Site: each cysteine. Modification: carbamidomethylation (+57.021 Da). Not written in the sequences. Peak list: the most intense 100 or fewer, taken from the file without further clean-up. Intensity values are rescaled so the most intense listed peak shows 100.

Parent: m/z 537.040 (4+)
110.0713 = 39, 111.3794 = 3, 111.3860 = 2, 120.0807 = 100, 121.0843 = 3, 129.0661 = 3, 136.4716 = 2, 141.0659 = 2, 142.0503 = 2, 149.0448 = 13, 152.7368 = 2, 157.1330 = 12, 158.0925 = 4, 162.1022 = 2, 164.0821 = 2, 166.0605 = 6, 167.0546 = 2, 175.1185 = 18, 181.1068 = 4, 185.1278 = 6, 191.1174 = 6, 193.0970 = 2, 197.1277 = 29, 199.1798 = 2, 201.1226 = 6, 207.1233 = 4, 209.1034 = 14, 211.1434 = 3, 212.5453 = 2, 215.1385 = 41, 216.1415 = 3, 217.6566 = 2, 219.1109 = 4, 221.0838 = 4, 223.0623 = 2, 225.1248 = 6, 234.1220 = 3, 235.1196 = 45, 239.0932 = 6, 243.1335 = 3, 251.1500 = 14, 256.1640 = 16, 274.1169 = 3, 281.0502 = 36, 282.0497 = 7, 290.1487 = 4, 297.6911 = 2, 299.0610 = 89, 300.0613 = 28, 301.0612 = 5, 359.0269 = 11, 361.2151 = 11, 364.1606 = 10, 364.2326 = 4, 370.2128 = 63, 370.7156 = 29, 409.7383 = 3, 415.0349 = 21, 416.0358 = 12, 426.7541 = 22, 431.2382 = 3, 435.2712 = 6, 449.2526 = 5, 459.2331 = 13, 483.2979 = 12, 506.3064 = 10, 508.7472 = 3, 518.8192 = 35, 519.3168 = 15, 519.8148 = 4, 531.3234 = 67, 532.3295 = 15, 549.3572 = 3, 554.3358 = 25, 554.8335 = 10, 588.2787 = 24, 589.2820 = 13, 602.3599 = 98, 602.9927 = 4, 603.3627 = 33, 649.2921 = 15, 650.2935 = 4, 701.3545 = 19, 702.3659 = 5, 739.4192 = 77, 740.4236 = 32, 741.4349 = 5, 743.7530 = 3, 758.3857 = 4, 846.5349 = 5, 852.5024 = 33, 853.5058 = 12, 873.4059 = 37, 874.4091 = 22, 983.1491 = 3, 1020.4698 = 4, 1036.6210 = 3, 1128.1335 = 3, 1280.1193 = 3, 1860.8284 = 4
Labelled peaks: 175.1185 (y1), 361.2151 (y3), 531.3234 (y5), 602.3599 (y6), 739.4192 (y7), 370.2128 (y7 2+), 852.5024 (y8), 426.7541 (y8 2+), 483.2979 (y9 2+), 1036.6210 (y10), 518.8192 (y10 2+), 554.3358 (y11 2+), 243.1335 (b2), 158.0925 (y1-NH3), 225.1248 (b2-H2O), 459.2331 (b4-H2O), 588.2787 (b5-H2O), 701.3545 (b6-H2O), 758.3857 (b7-H2O), 873.4059 (b8-H2O), 1020.4698 (b9-H2O), 215.1385 (a2), 129.0661 (internal AG), 157.1330 (internal AL-CO), 181.1068 (internal HA-CO), 185.1278 (internal AL), 191.1174 (internal FA-CO), 201.1226 (internal LS), 207.1233 (internal PH-CO), 209.1034 (internal HA), 211.1434 (internal LP), 219.1109 (internal FA), 235.1196 (internal PH), 251.1500 (internal LH), 256.1640 (internal AAL), 290.1487 (internal FAA), 364.1606 (internal PHE), 364.2326 (internal LLH), 435.2712 (internal ALLH), 649.2921 (internal PHELGD), 110.0713 (immonium H), 120.0807 (immonium F), 121.0843 (immonium F isotope), 216.1415 (a2 isotope), 370.7156 (y7 2+ isotope), 519.3168 (y10 2+ isotope), 519.8148 (y10 2+ 2nd isotope), 532.3295 (y5 isotope), 554.8335 (y11 2+ isotope), 589.2820 (b5-H2O isotope), 603.3627 (y6 isotope), 650.2935 (internal PHELGD isotope), 740.4236 (y7 isotope), 853.5058 (y8 isotope), 874.4091 (b8-H2O isotope)
Sequence: ELPHELGDFAALLHAGLSVR (prob. 99%)
Elemental formula: C97H153N27O28
Calculated mass: 2144.1378 Da
Share of listed intensity explained: 76%
Bond coverage: 10 of 19
Source protein: Zinc transporter ZIP4 (SLC39A4, Q6P5W5)
Position in protein: 537-556
Taxon: Homo sapiens
Precursor neutral mass: 2144.131 Da
Order taken from the database: E1-L2, P3-F9, G16-L17, S18-V19

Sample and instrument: Species: Homo sapiens. Fragmented using HCD.